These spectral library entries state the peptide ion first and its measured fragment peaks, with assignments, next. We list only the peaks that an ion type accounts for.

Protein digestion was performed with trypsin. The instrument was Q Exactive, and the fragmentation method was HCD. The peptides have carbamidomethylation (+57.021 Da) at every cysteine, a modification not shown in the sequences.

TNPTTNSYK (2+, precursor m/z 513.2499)
74.061 437 a1
84.081 77 Imm-K-NH3
87.056 76 Imm-N
129.102 167 y1-H2O
130.086 40 y1-NH3
136.076 121 Imm-Y
147.113 144 y1
171.112 55 internal PT-CO
188.103 117 a2
198.087 58 b2-H2O
199.072 181 b2-NH3
199.108 50 internal PT
216.098 570 b2
223.108 51 internal SY-CO
251.103 19 internal SY
397.208 68 y3
405.703 798 y7 2+
501.233 29 internal PTTNS
511.250 45 y4
612.299 172 y5
695.334 38 y6-H2O
713.346 173 y6
810.399 999 y7
Certainty: high

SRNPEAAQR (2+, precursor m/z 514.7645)
84.045 70 Imm-E-H2O
101.072 130 Imm-Q
112.087 141 Imm-R-NH3
158.092 135 y1-NH3
175.119 999 y1
227.114 508 b2-NH3
244.141 346 b2
286.151 130 y2-NH3
330.189 74 a3
336.177 95 y6 2+
355.168 86 b7-NH3 2+
358.183 348 b3
374.215 73 y3
393.197 73 y7 2+
445.251 399 y4
497.238 107 internal PEAAQ
584.279 307 b5
655.318 219 b6
671.348 677 y6
726.352 253 b7
768.362 67 y7-NH3
785.390 538 y7
826.416 77 a8
854.409 312 b8
Certainty: high